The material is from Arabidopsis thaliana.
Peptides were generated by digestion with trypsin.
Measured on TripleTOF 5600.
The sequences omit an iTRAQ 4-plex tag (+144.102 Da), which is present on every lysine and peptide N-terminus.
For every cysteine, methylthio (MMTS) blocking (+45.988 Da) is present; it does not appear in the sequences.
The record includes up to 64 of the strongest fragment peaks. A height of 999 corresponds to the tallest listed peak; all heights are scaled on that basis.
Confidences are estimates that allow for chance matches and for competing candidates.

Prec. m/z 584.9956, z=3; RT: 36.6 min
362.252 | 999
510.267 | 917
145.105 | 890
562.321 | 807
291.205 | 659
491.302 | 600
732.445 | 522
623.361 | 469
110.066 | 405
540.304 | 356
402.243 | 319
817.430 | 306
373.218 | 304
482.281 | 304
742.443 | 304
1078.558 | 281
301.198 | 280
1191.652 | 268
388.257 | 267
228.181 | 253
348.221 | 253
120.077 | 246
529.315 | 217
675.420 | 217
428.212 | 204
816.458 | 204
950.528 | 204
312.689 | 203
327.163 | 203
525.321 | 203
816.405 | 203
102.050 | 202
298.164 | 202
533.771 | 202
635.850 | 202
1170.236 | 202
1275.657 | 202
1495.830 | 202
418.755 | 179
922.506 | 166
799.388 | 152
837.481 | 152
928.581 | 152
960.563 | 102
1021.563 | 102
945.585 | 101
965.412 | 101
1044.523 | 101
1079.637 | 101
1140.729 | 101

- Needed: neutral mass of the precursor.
  1751.965 Da, i.e. (m/z − 1.00728) × 3.

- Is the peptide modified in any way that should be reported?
  No reportable modification.

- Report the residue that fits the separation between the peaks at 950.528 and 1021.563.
  Observed difference: 71.035. Matching residue: alanine (A). Residue mass: 71.037.

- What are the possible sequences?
  #1 LDHLVNNAGIAEAK (confident)

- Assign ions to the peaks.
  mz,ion
362.252,y2
373.218,b2
402.243,y7(2+)
482.281,a3
491.302,y3
562.321,y4
623.361,b4
675.420,y5
732.445,y6
950.528,b7
1021.563,b8
1078.558,b9
1191.652,b10

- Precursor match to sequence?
  Theoretical m/z 584.9997; mass error -7.1 ppm.

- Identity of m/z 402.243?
  Peak m/z 402.243 -> y7(2+): the last 7 residues (AGIAEAK), charge 2+.